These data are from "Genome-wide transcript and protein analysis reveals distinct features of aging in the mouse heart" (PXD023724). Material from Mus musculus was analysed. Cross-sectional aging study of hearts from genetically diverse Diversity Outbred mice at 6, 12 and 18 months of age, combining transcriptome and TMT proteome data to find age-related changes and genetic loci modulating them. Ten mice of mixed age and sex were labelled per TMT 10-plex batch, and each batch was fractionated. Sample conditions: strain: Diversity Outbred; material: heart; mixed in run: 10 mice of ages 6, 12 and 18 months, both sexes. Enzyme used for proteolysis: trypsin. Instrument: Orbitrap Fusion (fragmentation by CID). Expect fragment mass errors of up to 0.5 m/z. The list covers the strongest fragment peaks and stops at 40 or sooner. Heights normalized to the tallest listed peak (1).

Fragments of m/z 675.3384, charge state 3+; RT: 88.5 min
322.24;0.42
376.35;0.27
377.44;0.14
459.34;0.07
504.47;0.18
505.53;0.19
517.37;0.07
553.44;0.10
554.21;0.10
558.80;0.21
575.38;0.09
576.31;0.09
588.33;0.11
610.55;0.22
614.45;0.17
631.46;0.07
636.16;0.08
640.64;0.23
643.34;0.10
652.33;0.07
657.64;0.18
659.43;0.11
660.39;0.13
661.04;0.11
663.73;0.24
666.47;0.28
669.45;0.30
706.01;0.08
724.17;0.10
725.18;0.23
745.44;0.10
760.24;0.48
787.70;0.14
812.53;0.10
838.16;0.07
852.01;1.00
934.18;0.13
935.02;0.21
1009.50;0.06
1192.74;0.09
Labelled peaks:
  322.24 y2
  614.45 y4
  745.44 y5
  1009.50 y7
  505.53 y7++
  558.80 b9++
  640.64 b10++
  706.01 b11++
  787.70 b12++
  852.01 b13++
  812.53 b6-NH3
  631.46 b10-H2O++
  669.45 precursor-H2O+++
Top hit: (+229.16)-SLRDAGVSTYMYEFR, 90%
Modified residues: a TMT 6/10/11-plex tag on the N-terminus; Formula: C87[13C]4H139N22[15N]O27S; Theoretical neutral mass: 2023.0036 Da; Mass error: -5.0 ppm; Bond coverage: 6 of 14; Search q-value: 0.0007; Measured neutral mass: 2022.993 Da; Residues whose order the peaks leave open: S1-S8, F14-R15